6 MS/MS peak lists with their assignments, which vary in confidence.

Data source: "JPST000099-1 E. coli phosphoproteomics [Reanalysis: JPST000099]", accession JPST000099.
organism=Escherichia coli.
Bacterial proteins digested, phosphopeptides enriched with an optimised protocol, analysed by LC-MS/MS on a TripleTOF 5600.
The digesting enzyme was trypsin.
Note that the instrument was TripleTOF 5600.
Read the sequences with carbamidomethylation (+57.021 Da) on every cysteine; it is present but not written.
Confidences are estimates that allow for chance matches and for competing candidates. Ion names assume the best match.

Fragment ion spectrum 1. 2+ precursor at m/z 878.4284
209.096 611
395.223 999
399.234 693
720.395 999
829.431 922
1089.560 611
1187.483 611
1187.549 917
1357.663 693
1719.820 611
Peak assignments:
| m/z | ion |
|---|---|
| 395.22 | y_3 |
| 720.40 | y_6 |
| 1187.55 | y_10 |
| 1357.66 | y_12 |
| 1089.56 | y_10-98 |
| 829.43 | parent-98^2+ |
Peptide candidates:
* LGIDGISQAT[Phospho]PLDTFK: 75%
* LGIDGIS[Phospho]QATPLDTFK: 10%
The fragments leave the site open.

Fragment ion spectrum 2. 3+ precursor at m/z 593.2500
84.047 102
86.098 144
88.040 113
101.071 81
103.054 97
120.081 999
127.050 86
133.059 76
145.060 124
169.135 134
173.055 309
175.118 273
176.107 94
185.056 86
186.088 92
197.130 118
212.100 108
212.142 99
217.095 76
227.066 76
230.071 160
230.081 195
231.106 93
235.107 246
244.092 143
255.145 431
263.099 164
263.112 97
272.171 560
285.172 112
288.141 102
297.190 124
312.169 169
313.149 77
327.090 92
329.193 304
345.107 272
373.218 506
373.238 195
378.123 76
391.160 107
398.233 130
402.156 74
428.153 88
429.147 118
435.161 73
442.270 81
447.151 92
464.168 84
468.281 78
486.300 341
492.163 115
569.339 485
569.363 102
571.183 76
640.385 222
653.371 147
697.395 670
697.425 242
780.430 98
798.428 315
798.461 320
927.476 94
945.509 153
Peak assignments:
| m/z | ion |
|---|---|
| 175.12 | y_1 |
| 272.17 | y_2 |
| 373.22 | y_3 |
| 486.30 | y_4 |
| 173.06 | b_2 |
| 230.08 | b_3 |
| 345.11 | b_4 |
| 492.16 | b_5 |
| 255.15 | y_2-17 |
| 569.34 | y_5-98 |
| 285.17 | y_5-98^2+ |
| 640.39 | y_6-98 |
| 697.40 | y_7-98 |
| 798.46 | y_8-98 |
| 945.51 | y_9-98 |
| 327.09 | b_4-18 |
| 88.04 | a_1 |
| 145.06 | a_2 |
| 244.09 | internal-DQ |
| 391.16 | internal-FDQ |
| 86.10 | imm(L/I) |
| 101.07 | imm(Q) |
| 120.08 | imm(F) |
Peptide candidates:
* DGGDFDQFTGAT[Phospho]ITPR: 99%

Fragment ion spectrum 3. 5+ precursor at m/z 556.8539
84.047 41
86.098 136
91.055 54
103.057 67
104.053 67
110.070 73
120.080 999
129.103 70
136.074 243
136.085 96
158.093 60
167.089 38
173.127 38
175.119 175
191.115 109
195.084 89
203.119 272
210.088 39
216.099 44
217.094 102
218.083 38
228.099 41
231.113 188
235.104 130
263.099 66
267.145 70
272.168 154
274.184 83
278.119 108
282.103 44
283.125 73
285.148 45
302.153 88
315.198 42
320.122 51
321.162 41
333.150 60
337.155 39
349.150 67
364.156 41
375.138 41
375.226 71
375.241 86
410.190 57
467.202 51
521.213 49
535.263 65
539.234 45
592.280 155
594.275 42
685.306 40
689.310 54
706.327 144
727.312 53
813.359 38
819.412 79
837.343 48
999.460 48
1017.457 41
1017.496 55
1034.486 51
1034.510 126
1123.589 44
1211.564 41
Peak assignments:
| m/z | ion |
|---|---|
| 175.12 | y_1 |
| 274.18 | y_2 |
| 535.26 | y_4 |
| 592.28 | y_5 |
| 706.33 | y_6 |
| 819.41 | y_7 |
| 1034.51 | y_9 |
| 231.11 | b_2 |
| 302.15 | b_3 |
| 813.36 | b_7 |
| 158.09 | y_1-17 |
| 689.31 | y_6-17 |
| 1211.56 | y_11-17 |
| 203.12 | a_2 |
| 216.10 | internal-SQ |
| 349.15 | internal-FSN |
| 86.10 | imm(L/I) |
| 104.05 | imm(M) |
| 110.07 | imm(H) |
| 120.08 | imm(F) |
| 136.07 | imm(Y) |
Peptide candidates:
* MVAFSNYFFDTTQGHSQINGCTVR: 90%

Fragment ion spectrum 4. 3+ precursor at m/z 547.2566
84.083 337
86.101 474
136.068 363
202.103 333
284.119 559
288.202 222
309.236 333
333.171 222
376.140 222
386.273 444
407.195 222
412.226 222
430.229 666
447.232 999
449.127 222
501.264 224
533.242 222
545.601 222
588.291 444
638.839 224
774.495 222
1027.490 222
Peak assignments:
| m/z | ion |
|---|---|
| 333.17 | y_3 |
| 430.23 | y_4 |
| 501.26 | y_5 |
| 588.29 | y_6 |
| 412.23 | y_4-18 |
Peptide candidates:
* GAIVGM[Oxidation]TGYGESAPADK: 90%

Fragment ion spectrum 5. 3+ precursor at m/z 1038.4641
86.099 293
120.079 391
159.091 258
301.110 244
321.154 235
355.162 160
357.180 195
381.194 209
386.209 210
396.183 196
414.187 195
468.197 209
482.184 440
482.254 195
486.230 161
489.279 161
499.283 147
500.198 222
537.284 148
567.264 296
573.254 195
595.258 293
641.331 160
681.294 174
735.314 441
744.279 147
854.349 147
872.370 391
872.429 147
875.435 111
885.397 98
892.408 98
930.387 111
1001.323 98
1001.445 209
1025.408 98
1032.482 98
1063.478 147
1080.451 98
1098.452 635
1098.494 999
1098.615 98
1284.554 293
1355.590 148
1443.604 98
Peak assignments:
| m/z | ion |
|---|---|
| 735.31 | y_7 |
| 872.37 | y_8 |
| 1098.49 | y_10 |
| 1284.55 | y_11 |
| 1355.59 | y_12 |
| 1443.60 | y_25^2+ |
| 641.33 | b_7 |
| 875.44 | b_9 |
| 1080.45 | y_10-18 |
| 396.18 | b_5-18 |
| 1025.41 | b_10-17 |
| 1032.48 | parent-18^3+ |
| 357.18 | internal-ELN |
| 86.10 | imm(L/I) |
| 120.08 | imm(F) |
| 159.09 | imm(W) |
Peptide candidates:
* LGGGELNFSS[Phospho]DIDLIFAWPEHGCTQGGR: 55%
* LGGGELNFS[Phospho]SDIDLIFAWPEHGCTQGGR: 35%
The fragments leave the site open.

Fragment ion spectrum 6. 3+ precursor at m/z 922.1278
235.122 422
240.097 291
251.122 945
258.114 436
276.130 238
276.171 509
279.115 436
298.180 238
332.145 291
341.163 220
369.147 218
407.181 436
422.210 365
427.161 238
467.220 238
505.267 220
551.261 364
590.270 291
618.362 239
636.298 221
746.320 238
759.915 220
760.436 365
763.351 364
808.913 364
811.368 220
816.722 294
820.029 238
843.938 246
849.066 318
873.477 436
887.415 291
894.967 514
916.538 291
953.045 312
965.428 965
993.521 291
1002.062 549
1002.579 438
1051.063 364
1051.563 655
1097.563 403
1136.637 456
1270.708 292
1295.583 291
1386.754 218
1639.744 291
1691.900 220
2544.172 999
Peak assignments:
| m/z | ion |
|---|---|
| 760.44 | y_7 |
| 916.54 | y_8 |
| 1097.56 | y_9 |
| 843.94 | y_15^2+ |
| 1051.06 | y_19^2+ |
| 279.12 | b_2 |
| 407.18 | b_3 |
| 763.35 | b_6 |
| 1136.64 | y_10-98 |
| 1002.06 | y_19-98^2+ |
| 746.32 | b_6-17 |
| 251.12 | a_2 |
| 1051.56 | y_19^2+ M+1 |
Peptide candidates:
* MFQQEVTITAPNGLHT[Phospho]RPAAQFVK: 90%